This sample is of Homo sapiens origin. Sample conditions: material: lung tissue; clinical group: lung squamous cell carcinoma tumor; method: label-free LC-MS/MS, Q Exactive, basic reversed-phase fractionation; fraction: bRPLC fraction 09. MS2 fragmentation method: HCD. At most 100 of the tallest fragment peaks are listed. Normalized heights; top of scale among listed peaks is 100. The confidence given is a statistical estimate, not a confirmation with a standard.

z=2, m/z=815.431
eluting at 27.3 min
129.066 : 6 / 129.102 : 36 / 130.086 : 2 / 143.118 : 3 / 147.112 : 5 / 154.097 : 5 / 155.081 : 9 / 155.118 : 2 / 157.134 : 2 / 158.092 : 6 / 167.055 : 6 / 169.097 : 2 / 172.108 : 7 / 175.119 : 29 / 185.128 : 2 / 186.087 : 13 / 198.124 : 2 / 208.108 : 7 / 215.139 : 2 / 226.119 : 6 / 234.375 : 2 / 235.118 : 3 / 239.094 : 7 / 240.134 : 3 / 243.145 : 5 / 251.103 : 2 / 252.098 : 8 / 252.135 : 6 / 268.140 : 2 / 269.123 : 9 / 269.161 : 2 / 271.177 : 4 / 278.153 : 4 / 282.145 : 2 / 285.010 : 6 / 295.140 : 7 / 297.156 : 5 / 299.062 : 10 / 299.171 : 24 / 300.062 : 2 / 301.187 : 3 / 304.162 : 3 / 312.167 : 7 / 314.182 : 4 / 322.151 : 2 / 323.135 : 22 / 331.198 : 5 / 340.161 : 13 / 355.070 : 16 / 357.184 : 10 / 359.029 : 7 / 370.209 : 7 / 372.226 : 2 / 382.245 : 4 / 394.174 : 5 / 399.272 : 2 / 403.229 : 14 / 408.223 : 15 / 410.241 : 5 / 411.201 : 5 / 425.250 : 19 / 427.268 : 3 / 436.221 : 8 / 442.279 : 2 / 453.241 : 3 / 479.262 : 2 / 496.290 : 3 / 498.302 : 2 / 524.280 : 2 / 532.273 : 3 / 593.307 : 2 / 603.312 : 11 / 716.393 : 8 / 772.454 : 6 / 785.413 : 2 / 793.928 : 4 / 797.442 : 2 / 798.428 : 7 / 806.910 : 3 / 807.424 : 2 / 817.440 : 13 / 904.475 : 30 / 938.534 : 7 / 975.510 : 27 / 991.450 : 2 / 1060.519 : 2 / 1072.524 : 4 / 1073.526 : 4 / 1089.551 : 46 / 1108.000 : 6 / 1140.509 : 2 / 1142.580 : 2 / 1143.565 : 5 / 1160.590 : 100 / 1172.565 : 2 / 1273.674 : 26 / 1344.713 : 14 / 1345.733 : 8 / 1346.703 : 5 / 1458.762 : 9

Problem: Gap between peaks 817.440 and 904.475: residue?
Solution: The gap equals 87.035 and corresponds to serine (S), which has a residue mass of 87.032.

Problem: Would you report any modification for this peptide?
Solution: Yes, carbamylation on the N-terminus.

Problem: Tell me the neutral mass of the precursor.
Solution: Evaluating 2 × (m/z − 1.00728) gives 1628.847 Da.

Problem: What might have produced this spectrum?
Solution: [Carbamyl]-KNAIANASTLAEVER 99%

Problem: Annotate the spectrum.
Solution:
y1 +R: 175.119
y2 +E: 304.162
y3 +V: 403.229
y4 +E: 532.273
y5 +A: 603.312
y6 +L: 716.393
y7 +T: 817.440
y8 +S: 904.475
y9 +A: 975.510
y10 +N: 1089.551
y11 +A: 1160.590
y12 +I: 1273.674
y13 +A: 1344.713
y14 +N: 1458.762
b1 +[Carbamyl]-K: 172.108
b3 +NA: 357.184
y1-NH3: 158.092
y10-NH3: 1072.524
y11-H2O: 1142.580
y11-NH3: 1143.565
b2-H2O: 268.140
b2-NH3: 269.123
b3-NH3: 340.161
b4-NH3: 453.241
b5-NH3: 524.280
parent-NH3++: 806.910
int AI-CO: 157.134
int AI: 185.128
int NA: 186.087
int TL: 215.139
int NAI: 299.171
int NAIA: 370.209
y10-NH3 isotope: 1073.526

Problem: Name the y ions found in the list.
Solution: y1, y2, y3, y4, y5, y6, y7, y8, y9, y10, y11, y12, y13 and y14.